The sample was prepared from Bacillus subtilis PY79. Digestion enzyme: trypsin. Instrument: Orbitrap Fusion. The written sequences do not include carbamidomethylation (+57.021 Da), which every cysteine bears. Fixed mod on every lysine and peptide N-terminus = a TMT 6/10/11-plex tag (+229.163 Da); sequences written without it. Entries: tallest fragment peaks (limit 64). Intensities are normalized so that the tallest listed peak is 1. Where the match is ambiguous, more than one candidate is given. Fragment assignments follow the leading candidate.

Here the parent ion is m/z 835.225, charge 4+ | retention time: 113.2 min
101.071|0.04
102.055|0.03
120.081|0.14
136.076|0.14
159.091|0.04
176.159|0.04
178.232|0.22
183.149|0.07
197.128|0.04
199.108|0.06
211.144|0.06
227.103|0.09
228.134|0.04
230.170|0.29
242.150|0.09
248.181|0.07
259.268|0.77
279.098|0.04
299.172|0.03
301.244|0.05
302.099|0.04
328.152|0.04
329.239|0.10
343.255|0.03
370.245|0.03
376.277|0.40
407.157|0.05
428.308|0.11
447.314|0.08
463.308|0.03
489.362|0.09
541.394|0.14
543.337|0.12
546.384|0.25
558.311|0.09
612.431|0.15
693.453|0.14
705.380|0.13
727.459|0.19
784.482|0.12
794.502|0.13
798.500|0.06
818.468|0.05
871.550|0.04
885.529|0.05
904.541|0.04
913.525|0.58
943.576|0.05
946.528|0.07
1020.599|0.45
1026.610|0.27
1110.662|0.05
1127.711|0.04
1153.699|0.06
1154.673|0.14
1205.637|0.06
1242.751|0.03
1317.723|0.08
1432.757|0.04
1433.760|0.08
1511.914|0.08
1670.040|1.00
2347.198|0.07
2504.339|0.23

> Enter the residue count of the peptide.
Length: 27 residues.

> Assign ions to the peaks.
- 376.277: y1
- 489.362: y2
- 546.384: y3
- 693.453: y4
- 794.502: y5
- 1020.599: y7
- 329.239: b1
- 428.308: b2
- 541.394: b3
- 612.431: b4
- 727.459: b5
- 784.482: b6
- 913.525: b7
- 1026.610: b8
- 1154.673: b9
- 1317.723: b10
- 1432.757: b11
- 301.244: a1
- 885.529: a7
- 197.128: VP internal
- 199.108: PE-CO internal
- 227.103: PE internal
- 228.134: GLG internal
- 242.150: LQ internal
- 279.098: YD internal
- 299.172: GLGA internal
- 302.099: N[Deamidated]GE internal
- 328.152: PET internal
- 407.157: QYD internal
- 101.071: Q immonium
- 102.055: E immonium
- 120.081: F immonium
- 136.076: Y immonium
- 230.170: cleaved tag

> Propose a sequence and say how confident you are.
#1 VVLAN[Deamidated]GELQYDYLVIGLGAVPETFGIK (confidence 99%)

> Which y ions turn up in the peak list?
y1, y2, y3, y4, y5 and y7.

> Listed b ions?
b1, b2, b3, b4, b5, b6, b7, b8, b9, b10 and b11.

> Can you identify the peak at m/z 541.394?
The peak at m/z 541.394 is b3: the first 3 residues (VVL), charge 1+.